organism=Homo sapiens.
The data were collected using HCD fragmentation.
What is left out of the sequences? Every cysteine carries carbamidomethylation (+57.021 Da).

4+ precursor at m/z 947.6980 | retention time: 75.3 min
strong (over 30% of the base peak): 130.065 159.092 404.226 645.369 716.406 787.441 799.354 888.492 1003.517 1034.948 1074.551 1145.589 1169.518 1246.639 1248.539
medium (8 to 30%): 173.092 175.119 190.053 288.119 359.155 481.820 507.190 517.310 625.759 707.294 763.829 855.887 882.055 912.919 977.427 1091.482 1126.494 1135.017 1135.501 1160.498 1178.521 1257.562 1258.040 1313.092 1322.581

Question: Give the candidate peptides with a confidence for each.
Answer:
- GYHQDAYDGKDYIALNEDLSSWTAADTAAQITQR 99%

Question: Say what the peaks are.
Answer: {"y6": 716.41, "y9": 1003.52, "immonium W": 159.09, "y10": 1074.55, "y11": 1145.59, "y7": 787.44, "y5": 645.37, "y8": 888.49, "b18(2+)": 1034.95, "b21-H2O(2+)": 1169.52, "b14(2+)": 799.35, "y12": 1246.64, "y3": 404.23, "b19(2+)": 1091.48, "b15(2+)": 855.89, "b21(2+)": 1178.52, "b20(2+)": 1135.02, "b13(2+)": 763.83, "y4": 517.31, "y1": 175.12, "b12(2+)": 707.29, "b23-H2O(2+)": 1313.09, "b20-NH3(2+)": 1126.49, "TA internal": 173.09, "b16(2+)": 912.92, "TAAD internal": 359.16, "ADT internal": 288.12, "b17(2+)": 977.43, "b11(2+)": 625.76}

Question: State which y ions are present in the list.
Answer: y1, y3, y4, y5, y6, y7, y8, y9, y10, y11 and y12.

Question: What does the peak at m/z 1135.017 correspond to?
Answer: mz=1135.017; ion=b20(2+); description=the first 20 residues (GYHQDAYDGKDYIALNEDLS), charge 2+

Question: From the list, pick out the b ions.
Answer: b11, b12, b13, b14, b15, b16, b17, b18, b19, b20 and b21.

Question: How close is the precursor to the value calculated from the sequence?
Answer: The m/z should be 947.6922 in theory, so the error is +6.1 ppm.